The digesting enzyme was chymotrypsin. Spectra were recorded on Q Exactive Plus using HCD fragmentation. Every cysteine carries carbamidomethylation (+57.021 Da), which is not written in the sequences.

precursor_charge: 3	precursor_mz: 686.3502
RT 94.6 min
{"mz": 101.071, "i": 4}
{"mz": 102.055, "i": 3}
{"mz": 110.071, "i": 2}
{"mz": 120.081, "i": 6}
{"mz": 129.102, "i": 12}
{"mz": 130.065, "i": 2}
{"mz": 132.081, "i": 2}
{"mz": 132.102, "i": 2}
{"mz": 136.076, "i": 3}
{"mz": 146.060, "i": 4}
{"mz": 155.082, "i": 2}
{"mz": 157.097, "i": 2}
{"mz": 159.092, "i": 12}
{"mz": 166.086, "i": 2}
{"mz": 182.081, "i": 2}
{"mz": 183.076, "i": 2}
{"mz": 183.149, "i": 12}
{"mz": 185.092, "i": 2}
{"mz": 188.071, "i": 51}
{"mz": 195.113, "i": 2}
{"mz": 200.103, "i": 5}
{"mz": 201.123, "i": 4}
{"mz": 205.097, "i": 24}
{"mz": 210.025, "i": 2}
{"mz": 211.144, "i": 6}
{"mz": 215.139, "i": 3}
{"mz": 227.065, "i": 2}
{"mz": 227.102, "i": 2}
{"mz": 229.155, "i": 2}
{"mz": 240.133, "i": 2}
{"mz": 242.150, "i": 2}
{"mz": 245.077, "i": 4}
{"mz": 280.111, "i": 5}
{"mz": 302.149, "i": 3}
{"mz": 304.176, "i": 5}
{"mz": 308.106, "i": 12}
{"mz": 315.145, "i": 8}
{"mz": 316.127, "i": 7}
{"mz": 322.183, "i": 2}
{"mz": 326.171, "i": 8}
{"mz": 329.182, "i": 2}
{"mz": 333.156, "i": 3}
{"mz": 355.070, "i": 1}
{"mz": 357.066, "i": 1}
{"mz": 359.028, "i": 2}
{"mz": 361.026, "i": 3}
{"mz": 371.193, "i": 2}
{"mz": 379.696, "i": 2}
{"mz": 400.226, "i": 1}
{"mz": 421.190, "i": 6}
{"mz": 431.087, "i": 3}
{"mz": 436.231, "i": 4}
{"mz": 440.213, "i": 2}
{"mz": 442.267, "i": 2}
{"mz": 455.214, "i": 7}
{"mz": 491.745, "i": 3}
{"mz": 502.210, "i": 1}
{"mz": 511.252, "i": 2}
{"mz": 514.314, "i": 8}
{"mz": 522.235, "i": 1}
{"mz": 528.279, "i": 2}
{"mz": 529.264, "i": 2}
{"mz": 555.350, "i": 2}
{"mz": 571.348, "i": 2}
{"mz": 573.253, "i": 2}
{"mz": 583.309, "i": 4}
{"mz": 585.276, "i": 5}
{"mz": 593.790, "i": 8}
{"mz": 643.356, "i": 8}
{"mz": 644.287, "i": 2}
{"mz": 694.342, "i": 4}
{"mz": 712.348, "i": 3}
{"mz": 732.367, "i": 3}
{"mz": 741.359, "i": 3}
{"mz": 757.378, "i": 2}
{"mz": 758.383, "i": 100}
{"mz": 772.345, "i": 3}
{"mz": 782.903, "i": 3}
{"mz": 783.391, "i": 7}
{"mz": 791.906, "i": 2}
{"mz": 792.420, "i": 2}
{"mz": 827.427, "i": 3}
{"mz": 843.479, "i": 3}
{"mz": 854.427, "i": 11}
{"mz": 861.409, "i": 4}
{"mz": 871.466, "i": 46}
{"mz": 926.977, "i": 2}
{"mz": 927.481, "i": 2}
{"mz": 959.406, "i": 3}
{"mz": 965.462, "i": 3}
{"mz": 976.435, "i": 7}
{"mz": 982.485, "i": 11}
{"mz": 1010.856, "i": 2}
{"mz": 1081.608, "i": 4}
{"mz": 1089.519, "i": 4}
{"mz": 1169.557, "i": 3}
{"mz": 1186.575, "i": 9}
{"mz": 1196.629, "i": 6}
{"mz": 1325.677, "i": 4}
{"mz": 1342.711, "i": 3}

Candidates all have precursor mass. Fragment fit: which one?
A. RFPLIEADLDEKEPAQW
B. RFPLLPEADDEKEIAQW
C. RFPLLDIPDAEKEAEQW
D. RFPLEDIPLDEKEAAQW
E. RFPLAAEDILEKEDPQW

D, that is, RFPLEDIPLDEKEAAQW. Matched b and y ions: 8 for A, 6 for B, 5 for C, 21 for D and 5 for E.

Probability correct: 99%
Peak assignments: 101.07 [imm. Q], 102.06 [imm. E], 120.08 [imm. F], 159.09 [imm. W], 183.15 [int PL-28], 200.10 [int AQ], 205.10 [y1], 211.14 [int PL], 227.07 [int ED-18], 245.08 [int ED], 304.18 [b2], 315.15 [y2-18], 316.13 [y2-17], 322.18 [b5^2+], 326.17 [int DIP], 329.18 [int KEA], 333.16 [y2], 379.70 [b6^2+], 455.21 [int PLED], 514.31 [b4], 583.31 [int PLDEK], 585.28 [y10-17^2+], 593.79 [y10^2+], 643.36 [b5], 712.35 [int PLDEKE], 732.37 [y6], 741.36 [b6-17], 758.38 [b6], 782.90 [b13-18^2+], 783.39 [b13-17^2+], 791.91 [b13^2+], 827.43 [b14^2+], 861.41 [y7], 871.47 [b7], 926.98 [b16^2+], 927.48 [b16^2+ iso1], 959.41 [y8-17], 976.44 [y8], 1081.61 [b9], 1089.52 [y9], 1169.56 [y10-17], 1186.58 [y10], 1196.63 [b10], 1325.68 [b11]